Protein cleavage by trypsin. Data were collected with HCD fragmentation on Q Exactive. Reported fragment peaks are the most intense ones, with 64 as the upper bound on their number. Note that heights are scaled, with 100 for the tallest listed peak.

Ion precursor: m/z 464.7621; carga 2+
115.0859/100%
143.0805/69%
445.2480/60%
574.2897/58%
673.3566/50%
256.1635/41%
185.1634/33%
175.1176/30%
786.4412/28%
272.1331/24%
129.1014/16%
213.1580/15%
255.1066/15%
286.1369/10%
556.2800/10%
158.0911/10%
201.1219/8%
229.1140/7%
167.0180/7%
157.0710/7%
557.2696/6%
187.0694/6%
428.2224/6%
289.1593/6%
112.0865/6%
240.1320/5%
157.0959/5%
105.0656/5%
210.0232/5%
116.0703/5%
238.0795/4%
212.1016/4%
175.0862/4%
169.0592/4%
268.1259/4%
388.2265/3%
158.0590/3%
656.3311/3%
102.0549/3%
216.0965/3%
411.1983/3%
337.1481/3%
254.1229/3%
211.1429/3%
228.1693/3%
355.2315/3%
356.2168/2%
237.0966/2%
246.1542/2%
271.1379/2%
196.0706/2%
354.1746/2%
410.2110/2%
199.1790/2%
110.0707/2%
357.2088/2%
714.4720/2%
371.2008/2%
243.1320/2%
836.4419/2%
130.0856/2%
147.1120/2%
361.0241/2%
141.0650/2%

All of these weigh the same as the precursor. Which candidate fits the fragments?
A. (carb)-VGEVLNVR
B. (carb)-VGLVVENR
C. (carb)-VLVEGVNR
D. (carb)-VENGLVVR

C

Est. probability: 90%
Assignments:
y(1)+: 175.1176
y(2)+: 289.1593
y(3)+: 388.2265
y(4)+: 445.2480
y(5)+: 574.2897
y(6)+: 673.3566
y(7)+: 786.4412
b(1)+: 143.0805
b(2)+: 256.1635
b(3)+: 355.2315
y(1)-NH3+: 158.0911
y(2)-NH3+: 272.1331
y(3)-NH3+: 371.2008
y(4)-NH3+: 428.2224
y(5)-H2O+: 556.2800
y(6)-NH3+: 656.3311
a(1)+: 115.0859
a(2)+: 228.1693
int. GV-CO: 129.1014
int. GV: 157.0959
int. EG-H2O: 169.0592
int. LV-CO: 185.1634
int. EG: 187.0694
int. VE-CO: 201.1219
int. LV: 213.1580
int. VE: 229.1140
int. VEG-H2O: 268.1259
int. GVN: 271.1379
int. VEG: 286.1369
immonium E: 102.0549
immonium R-NH3: 112.0865